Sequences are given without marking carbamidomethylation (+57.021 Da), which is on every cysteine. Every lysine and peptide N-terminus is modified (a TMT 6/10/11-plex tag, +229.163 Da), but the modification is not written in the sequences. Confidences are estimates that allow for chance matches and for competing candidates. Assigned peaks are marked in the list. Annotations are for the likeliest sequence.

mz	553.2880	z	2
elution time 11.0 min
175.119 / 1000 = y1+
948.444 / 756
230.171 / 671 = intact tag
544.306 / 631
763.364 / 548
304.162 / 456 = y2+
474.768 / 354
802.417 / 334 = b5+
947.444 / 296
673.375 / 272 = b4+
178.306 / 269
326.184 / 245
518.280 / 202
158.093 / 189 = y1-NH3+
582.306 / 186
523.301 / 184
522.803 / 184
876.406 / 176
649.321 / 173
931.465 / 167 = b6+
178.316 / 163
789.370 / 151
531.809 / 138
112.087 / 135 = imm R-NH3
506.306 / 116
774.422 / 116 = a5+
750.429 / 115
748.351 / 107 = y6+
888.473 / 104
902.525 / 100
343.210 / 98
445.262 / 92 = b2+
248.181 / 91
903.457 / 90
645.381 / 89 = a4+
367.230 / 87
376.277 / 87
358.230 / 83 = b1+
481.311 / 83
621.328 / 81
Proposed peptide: QSVEEER
Confidence: highly likely, 95%
Could also be: none found
PTMs: only the fixed ones
Backbone bonds with an ion: 5 of 6
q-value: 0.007
Measured neutral mass: 1104.561 Da

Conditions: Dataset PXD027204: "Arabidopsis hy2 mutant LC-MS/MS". Source organism: Arabidopsis thaliana. Sample details: strain: Col-4; material: seedlings; genotype: wild type; medium: half-strength Murashige and Skoog, 1% sucrose, agar; fraction: 5. Enzyme used for proteolysis: trypsin. Tandem mass spectra were obtained on Orbitrap Fusion Lumos by means of HCD fragmentation.